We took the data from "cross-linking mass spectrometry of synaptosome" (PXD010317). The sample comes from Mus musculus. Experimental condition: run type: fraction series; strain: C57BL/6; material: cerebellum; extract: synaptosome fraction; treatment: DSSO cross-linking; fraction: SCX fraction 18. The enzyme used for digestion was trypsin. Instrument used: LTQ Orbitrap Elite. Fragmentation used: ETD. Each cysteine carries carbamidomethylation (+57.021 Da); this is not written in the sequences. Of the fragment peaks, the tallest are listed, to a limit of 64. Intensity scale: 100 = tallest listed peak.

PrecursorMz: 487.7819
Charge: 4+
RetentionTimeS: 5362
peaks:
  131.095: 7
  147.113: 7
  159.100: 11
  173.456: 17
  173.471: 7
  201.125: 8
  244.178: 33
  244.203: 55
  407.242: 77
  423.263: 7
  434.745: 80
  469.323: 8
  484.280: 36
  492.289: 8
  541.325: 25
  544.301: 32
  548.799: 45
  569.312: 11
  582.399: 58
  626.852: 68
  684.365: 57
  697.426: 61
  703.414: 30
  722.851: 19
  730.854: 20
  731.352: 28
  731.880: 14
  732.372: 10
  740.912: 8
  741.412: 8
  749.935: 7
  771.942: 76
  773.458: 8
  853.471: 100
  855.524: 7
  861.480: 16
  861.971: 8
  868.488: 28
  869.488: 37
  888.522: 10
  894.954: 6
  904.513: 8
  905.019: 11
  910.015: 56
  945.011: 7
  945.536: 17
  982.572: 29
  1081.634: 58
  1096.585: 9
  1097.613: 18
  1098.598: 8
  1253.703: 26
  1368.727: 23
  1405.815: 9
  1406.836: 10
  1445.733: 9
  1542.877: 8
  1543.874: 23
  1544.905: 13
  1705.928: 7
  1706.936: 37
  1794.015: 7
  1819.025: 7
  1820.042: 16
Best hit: IIQPLDREVQPVHYLK
Reliability: 0.99
Lower-ranked matches: -
Monoisotopic mass: 1947.0942 Da | Precursor error: +2.2 ppm | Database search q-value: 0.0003
Marked peaks: {"131.095": "z1", "147.113": "y1", "244.178": "z2", "244.203": "c2", "407.242": "z3", "423.263": "y3", "434.745": "z7++", "484.280": "z8++", "541.325": "c9++", "544.301": "z4", "548.799": "z9++", "569.312": "c14+++", "582.399": "c5", "626.852": "z10++", "684.365": "z11++", "697.426": "c6", "703.414": "c12++", "740.912": "z12++", "741.412": "z12++ 13C", "771.942": "c13++", "853.471": "c14++", "868.488": "z7", "869.488": "z7+H", "910.015": "c15++", "982.572": "c8", "1081.634": "c9", "1096.585": "z9", "1253.703": "z10+H", "1368.727": "z11+H", "1405.815": "c12", "1542.877": "c13", "1705.928": "c14", "1706.936": "z14+H", "1819.025": "c15"}